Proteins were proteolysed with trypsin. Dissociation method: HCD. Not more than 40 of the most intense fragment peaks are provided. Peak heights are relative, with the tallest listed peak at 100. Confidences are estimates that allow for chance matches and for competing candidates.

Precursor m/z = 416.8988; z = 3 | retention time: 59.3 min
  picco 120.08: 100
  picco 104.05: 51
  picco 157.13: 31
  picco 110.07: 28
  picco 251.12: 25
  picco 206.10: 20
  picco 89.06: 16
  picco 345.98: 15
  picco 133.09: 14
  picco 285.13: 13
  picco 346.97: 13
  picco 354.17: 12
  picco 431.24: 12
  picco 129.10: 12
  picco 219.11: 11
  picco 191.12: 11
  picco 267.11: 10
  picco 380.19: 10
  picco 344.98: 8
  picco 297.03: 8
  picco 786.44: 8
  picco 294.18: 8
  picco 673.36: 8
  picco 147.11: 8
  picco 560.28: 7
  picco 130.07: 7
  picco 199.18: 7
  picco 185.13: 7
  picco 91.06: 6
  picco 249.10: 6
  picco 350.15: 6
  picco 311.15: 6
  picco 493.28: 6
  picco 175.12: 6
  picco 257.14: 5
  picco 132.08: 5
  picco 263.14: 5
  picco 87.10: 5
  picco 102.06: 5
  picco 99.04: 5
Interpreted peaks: 147.11 y1 +K | 294.18 y2 +F | 431.24 y3 +H | 560.28 y4 +E | 673.36 y5 +L | 786.44 y6 +L | 350.15 b3 +MFA | 129.10 y1-H2O | 251.12 a2 | 157.13 int AI-CO | 185.13 int AI | 191.12 int FA-CO | 219.11 int FA | 249.10 int EH-H2O | 257.14 int HF-CO | 267.11 int EH | 285.13 int HF | 380.19 int LEH | 493.28 int LLEH | 102.06 immonium E | 104.05 immonium M | 110.07 immonium H | 120.08 immonium F
Assignment: MFAILLEHFK
Reliability: 99%
Modifications: none
Formula: C61H93N13O13S
Precursor error: +0.7 ppm
Explained intensity: 71%
Bonds covered: 7 of 9
Precursor neutral mass: 1247.675 Da